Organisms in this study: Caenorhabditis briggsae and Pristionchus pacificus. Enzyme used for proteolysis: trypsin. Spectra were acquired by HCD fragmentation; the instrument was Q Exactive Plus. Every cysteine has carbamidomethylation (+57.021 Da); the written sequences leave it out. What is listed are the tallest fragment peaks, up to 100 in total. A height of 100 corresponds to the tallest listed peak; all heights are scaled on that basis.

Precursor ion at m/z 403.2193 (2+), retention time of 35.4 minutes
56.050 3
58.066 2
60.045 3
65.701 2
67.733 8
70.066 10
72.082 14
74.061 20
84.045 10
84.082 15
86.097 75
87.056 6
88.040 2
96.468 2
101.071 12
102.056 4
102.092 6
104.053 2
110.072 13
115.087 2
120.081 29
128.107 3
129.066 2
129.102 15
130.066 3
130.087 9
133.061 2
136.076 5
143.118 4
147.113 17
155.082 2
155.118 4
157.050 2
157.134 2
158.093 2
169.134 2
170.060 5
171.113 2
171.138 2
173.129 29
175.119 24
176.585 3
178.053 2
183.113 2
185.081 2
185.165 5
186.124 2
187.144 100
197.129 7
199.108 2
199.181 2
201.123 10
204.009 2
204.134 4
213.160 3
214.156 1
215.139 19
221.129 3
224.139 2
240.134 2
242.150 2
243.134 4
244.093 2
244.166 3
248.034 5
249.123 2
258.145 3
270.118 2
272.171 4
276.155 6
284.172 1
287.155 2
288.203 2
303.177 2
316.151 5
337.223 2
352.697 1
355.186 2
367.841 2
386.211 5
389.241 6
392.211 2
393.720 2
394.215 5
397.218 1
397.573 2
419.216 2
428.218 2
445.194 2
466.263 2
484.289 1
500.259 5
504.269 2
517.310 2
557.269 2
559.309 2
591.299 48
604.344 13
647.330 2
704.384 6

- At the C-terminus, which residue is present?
  Lysine, written K.

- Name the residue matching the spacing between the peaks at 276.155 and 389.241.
  The gap amounts to 113.086; the matching residue is leucine or isoleucine (L/I) at residue mass 113.084.

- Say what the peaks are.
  {"y1 +K": 147.113, "y2 +E": 276.155, "y3 +L": 389.241, "y4 +D": 504.269, "y5 +S": 591.299, "y6 +L": 704.384, "y6^2": 352.697, "b2 +TL": 215.139, "y1-H2O": 129.102, "y1-NH3": 130.087, "y2-H2O": 258.145, "b2-H2O": 197.129, "a1": 74.061, "a2": 187.144, "p-H2O^2": 394.215, "LS-CO internal": 173.129, "LS-H2O internal": 183.113, "LS internal": 201.123, "LE internal": 243.134, "LSD internal": 316.151, "SDLE internal": 445.194, "imm S": 60.045, "imm E-H2O": 84.045, "imm K-NH3": 84.082, "imm L/I": 86.097, "imm D": 88.040, "imm E": 102.056}

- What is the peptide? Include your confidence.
  TLSDLEK [0.99]

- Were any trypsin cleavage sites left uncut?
  It has none.

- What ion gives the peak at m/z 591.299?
  The ion at m/z 591.299 is y5, corresponding to the last 5 residues (SDLEK), charge 1+.

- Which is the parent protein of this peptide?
  Lmn-1 (WBGene00204950, A0A2A6BL76, Pristionchus pacificus), residues 312 to 318.

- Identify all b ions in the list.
  b2.